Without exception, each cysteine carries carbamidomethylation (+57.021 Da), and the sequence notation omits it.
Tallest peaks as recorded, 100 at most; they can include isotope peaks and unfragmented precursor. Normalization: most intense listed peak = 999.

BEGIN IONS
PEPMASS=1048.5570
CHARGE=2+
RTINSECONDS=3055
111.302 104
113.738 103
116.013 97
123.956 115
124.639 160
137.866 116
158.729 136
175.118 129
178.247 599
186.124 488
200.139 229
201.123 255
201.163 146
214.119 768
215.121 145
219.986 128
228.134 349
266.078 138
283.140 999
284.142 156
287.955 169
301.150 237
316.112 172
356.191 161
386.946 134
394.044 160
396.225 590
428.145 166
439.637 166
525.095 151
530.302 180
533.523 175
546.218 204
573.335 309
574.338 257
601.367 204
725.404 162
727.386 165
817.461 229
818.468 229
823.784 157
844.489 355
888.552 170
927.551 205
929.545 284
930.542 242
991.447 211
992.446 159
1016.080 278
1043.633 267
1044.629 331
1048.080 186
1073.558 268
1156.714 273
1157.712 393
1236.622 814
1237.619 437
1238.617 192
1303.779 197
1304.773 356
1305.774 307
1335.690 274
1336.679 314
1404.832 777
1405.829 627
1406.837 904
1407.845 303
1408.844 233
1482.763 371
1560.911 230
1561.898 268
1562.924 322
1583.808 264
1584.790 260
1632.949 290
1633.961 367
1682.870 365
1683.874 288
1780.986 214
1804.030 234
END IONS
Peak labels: 283.14 -> b3-H2O, 1236.62 -> y11, 214.12 -> b2, 396.23 -> b4-H2O, 186.12 -> a2, 1237.62 -> y11 M+1, 1482.76 -> y13, 1682.87 -> y15, 844.49 -> y8, 1683.87 -> y15 M+1, 1335.69 -> y12, 1073.56 -> y10, 1583.81 -> y14, 301.15 -> b3, 601.37 -> y5, 1238.62 -> y11 M+2, 356.19 -> VQQ internal, 284.14 -> b3-H2O M+1, 215.12 -> b2 M+1
Sequence: NVSIVTFVYNDSGVQQVVK (99%)
Modifications: none
Elemental formula: C94H150N24O30
Intensity explained: 33%
Bond coverage: 10 of 18
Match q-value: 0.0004
Order not shown by the fragments: N1-V2, N10-D11, S12-V14, Q15-K19

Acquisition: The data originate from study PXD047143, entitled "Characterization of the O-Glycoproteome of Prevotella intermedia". The specimen is from Prevotella intermedia ATCC 25611 = DSM 20706. Experimental condition: strain: ATCC 25611. Enzyme: trypsin. The mass spectrometer was Orbitrap Fusion Lumos.